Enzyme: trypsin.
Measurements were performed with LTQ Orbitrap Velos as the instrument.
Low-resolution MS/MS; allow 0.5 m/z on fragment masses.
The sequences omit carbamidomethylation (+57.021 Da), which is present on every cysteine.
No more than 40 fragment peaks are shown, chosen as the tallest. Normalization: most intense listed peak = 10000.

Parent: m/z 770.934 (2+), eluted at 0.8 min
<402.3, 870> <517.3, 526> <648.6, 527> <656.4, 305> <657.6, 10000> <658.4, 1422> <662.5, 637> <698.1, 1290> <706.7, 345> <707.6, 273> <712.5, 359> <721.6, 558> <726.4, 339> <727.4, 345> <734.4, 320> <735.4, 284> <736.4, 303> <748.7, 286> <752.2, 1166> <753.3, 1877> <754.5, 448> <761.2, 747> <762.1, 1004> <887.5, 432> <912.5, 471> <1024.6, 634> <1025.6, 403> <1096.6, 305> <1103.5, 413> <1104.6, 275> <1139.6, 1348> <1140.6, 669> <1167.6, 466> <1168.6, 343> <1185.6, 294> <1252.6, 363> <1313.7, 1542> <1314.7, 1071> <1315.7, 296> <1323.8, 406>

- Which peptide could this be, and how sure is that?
    VKPLSEVRDDIAAK (99%)

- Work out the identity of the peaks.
  657.6: y12^2, 753.3: b7, 1313.7: y12, 1139.6: b10, 698.1: b13^2, 1314.7: y12 iso1, 762.1: precursor-H2O^2, 402.3: y4, 1140.6: b10 iso1, 1024.6: b9, 721.6: y13^2, 517.3: y5, 754.5: b7 iso1, 887.5: y8, 1103.5: y10, 1323.8: b12, 1025.6: b9 iso1, 1252.6: b11, 736.4: b7-NH3, 1104.6: y10 iso1